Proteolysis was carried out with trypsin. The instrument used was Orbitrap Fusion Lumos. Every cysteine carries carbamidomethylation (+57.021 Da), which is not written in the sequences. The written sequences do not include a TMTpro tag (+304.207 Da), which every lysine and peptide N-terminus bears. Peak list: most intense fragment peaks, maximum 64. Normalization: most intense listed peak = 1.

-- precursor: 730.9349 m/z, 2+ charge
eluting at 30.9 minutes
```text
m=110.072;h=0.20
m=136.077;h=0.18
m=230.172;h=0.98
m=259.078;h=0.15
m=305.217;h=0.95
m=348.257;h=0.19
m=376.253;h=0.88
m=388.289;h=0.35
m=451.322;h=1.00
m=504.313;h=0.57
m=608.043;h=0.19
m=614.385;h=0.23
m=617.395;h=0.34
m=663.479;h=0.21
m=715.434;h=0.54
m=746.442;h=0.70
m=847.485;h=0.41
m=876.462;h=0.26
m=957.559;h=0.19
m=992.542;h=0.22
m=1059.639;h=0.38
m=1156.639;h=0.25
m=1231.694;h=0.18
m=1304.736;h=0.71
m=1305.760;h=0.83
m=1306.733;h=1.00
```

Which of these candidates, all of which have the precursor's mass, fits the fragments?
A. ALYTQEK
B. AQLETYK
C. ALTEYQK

Answer: B (AQLETYK). Number of matched b and y ions: 2 for A, 9 for B and 2 for C.

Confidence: 99%
Ion assignments: imm. Y 136.077, cleaved tag 305.217, a1 348.257, b1 376.253, y1 451.322, b2 504.313, y2 614.385, b3 617.395, y3 715.434, b4 746.442, b5 847.485, y5 957.559, b6-18 992.542